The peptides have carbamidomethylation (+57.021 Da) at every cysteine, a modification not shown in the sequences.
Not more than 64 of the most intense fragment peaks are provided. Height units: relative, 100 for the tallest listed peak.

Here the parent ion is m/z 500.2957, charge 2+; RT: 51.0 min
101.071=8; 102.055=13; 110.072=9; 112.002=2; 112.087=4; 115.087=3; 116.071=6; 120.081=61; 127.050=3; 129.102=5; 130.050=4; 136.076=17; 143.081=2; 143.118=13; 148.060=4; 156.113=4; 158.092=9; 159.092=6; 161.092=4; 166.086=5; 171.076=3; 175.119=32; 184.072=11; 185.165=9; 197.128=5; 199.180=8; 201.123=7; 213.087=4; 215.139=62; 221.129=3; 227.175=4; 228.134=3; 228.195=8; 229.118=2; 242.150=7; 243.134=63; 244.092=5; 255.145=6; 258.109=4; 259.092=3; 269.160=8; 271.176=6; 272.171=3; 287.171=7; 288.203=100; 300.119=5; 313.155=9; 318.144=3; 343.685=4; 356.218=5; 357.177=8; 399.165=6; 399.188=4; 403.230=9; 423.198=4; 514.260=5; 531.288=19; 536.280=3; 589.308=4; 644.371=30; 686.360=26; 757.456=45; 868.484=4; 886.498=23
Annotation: y1 (175.119), y2 (288.203), y3 (403.230), y4 (531.288), y5 (644.371), y6 (757.456), y7 (886.498), b2 (243.134), b3 (356.218), y1-NH3 (158.092), y2-NH3 (271.176), y4-NH3 (514.260), y7-H2O (868.484), a2 (215.139), internal-IL-CO (199.180), internal-DL-CO (201.123), internal-IL (227.175), internal-DL (229.118), internal-LQ (242.150), internal-QD (244.092), internal-LQD (357.177), imm. Q (101.071), imm. E (102.055), imm. R-NH3 (112.087)
Ranking:
1) IEILQDLR: 99%
Modifications: none
Chemical formula: C44H78N12O14
Calculated monoisotopic mass: 998.5760 Da
Mass error: +0.8 ppm
Share of listed intensity explained: 62%
Cleavages seen: 7 of 7
Protein match: UvrABC system protein B (uvrB, Q31QS4)
Protein's organism: Synechococcus elongatus
Measured neutral mass: 998.577 Da
Residues whose order the peaks leave open: none

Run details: Derived from Synechococcus elongatus PCC 7942 = FACHB-805. Recorded for this sample: strain: PCC 7942; material: isolated thylakoid membranes; genotype: wild type; medium: BG11; treatment: growth light (40 µmol photons m-2 s-1); time: 14 days. The peptides come from proteins digested with trypsin. For these measurements the instrument was Q Exactive.